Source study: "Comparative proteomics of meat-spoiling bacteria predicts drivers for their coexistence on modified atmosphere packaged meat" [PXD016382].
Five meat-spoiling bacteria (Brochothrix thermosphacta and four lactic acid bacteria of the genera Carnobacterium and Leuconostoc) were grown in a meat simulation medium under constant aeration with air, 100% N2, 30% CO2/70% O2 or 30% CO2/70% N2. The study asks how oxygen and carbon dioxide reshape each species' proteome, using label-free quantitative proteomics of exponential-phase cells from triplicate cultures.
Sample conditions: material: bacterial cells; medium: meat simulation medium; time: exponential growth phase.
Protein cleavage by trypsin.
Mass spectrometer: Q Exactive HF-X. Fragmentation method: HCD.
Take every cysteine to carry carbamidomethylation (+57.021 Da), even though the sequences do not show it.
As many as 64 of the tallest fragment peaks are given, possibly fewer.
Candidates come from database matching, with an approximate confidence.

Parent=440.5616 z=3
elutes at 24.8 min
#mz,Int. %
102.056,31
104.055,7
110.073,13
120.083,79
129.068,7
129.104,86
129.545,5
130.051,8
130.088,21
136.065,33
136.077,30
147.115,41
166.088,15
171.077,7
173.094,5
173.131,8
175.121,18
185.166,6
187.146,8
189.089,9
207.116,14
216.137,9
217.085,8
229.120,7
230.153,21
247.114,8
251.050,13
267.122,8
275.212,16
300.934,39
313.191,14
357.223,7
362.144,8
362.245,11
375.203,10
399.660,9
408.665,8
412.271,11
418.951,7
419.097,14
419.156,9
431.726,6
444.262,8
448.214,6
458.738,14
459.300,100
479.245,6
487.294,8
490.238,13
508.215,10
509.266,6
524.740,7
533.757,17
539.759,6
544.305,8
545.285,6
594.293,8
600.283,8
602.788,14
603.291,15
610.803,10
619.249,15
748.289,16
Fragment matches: y1 +K 147.115, y2 +K 275.212, y3 +S 362.245, y4 +P 459.300, y4++ 230.153, y10++ 610.803, b2 +VM[Oxidation] 247.114, b3 +D 362.144, b5 +EQ 619.249, b6 +E 748.289, y1-H2O 129.104, y1-NH3 130.088, internal PSK 313.191, imm E 102.056, imm M 104.055
Proposed peptide: VM[Oxidation]DEQELPSKK (confidence 99%)
Theoretical neutral mass: 1318.6439 Da; Error: +14.5 ppm; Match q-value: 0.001; From protein: Ribosomal RNA small subunit methyltransferase I (rsmI, A0AAW8R5R4); Protein positions: 259-269; Observed mass: 1318.663 Da